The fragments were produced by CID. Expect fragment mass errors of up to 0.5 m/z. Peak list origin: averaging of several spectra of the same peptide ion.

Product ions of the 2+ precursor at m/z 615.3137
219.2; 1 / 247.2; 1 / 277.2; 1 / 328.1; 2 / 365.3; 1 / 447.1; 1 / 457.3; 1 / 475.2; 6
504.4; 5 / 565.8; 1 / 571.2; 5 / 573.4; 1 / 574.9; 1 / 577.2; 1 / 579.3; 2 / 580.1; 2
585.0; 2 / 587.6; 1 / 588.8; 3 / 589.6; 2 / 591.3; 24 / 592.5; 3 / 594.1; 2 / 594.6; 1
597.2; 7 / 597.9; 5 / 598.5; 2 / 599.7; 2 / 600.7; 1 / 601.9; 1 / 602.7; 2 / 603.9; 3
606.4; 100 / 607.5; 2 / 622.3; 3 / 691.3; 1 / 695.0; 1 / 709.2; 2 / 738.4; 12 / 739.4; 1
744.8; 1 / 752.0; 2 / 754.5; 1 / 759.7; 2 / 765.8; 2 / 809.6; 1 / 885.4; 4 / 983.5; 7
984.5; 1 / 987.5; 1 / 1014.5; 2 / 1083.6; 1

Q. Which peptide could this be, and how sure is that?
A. QSEFFSPIFK
Confidence: high
Could also be: n/a

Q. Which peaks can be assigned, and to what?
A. 475.2: b4-NH3, 504.4: y4, 591.3: y5, 606.4: prec-H2O²⁺, 622.3: b5-NH3, 738.4: y6, 739.4: y6 13C, 885.4: y7, 1014.5: y8

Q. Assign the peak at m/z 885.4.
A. Assignment for m/z 885.4: y7, i.e. the last 7 residues (FFSPIFK), charge 1+.

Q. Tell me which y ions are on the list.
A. y4, y5, y6, y7 and y8.